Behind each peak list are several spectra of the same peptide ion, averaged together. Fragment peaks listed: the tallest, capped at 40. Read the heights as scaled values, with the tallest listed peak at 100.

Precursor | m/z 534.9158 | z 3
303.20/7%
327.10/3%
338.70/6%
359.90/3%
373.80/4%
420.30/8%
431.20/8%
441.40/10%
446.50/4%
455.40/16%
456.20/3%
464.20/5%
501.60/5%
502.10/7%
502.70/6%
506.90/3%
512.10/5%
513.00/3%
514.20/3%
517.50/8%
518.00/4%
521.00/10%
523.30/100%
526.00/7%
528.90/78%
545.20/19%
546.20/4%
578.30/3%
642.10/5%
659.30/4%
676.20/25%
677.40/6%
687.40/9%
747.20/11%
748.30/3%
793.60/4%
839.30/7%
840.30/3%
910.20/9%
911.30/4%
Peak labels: {"y2": 303.20, "y3": 431.20, "y4": 545.20, "y5": 676.20, "y6": 839.30, "y7 2+": 501.60, "y10 2+": 687.40, "b7 2+": 464.20, "b3-H2O": 327.10, "b7-H2O 2+": 455.40, "b8-H2O 2+ or b8-NH3 2+": 521.00, "parent-H2O 3+": 528.90, "y4 iso1": 546.20, "y6 iso1": 840.30}
ID: QTDKQYYMNQQR (almost certain)
Modifications: none; Share of listed intensity explained: 46%; Bond coverage: 7 of 11; Taxon: Escherichia coli; Stretches of unproven order: Q1-T2, D3-Q5, Q11-R12

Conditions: Organism of origin: Escherichia coli. MS2 fragmentation method: CID. MS2 resolution: low (0.5 m/z tolerance).